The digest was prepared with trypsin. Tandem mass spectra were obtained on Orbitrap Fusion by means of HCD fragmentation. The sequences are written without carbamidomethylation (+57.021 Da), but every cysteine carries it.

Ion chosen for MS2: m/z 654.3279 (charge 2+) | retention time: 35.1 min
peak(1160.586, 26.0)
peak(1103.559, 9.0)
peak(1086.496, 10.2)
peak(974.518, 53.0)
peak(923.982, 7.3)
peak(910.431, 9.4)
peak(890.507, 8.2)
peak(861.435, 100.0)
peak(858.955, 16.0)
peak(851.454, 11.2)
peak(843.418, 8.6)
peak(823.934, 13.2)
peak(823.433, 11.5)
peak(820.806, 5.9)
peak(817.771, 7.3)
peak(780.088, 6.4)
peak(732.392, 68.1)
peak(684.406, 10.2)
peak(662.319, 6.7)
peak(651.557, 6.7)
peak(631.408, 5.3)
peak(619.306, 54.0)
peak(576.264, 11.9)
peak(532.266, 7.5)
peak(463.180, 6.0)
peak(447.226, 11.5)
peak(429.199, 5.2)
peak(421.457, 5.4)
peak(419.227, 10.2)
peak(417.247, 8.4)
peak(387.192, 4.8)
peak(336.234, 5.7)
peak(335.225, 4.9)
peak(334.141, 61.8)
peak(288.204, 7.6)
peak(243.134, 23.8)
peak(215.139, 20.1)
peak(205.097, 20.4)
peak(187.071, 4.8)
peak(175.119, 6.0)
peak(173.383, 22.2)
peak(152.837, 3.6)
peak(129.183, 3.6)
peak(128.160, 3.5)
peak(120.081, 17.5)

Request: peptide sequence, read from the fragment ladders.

Neutral precursor mass: 1306.641 Da, from m/z 654.3279 at charge 2+.

y series, C-terminal end first, starting from the mass of water plus a proton (19.018):
y1 175.119: +156.101 = R
y2 288.204: +113.085 = L/I
y3 417.247: +129.043 = perhaps E
y5 619.306: +202.059 = a gap, perhaps A + M, or D + S
y6 732.392: +113.086 = L/I
y7 861.435: +129.043 = E
y8 974.518: +113.083 = L/I
y9 1103.559: +129.041 = E
y10 1160.586: +57.027 = G
End of the y ladder to MH+: 147.06 = F

Start at 1.007 (a proton) and follow the b series from the N-terminus:
b2 205.097: +204.090 = a gap, perhaps F + G
b3 334.141: +129.044 = E
b4 447.226: +113.085 = L/I
b5 576.264: +129.038 = E

Sequence with mass gaps: FGELEL{202.059}{129.043}LR. Any L could be I.

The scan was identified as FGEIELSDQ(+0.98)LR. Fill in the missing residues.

202.059: SD, 202.059 by calculation
129.043: Q(+0.98), 129.043 by calculation
The whole peptide comes to 1306.640 Da, against 1306.641 measured.

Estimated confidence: confident
Annotated peaks: 120.08 is imm F; 175.12 is y1; 187.07 is GE internal; 205.10 is b2; 215.14 is EI-CO internal; 243.13 is EI internal; 288.20 is y2; 334.14 is b3; 417.25 is y3; 419.23 is a4; 429.20 is GEIE internal; 447.23 is b4; 576.26 is b5; 619.31 is y5; 732.39 is y6; 843.42 is y7-H2O; 861.44 is y7; 974.52 is y8; 1103.56 is y9; 1160.59 is y10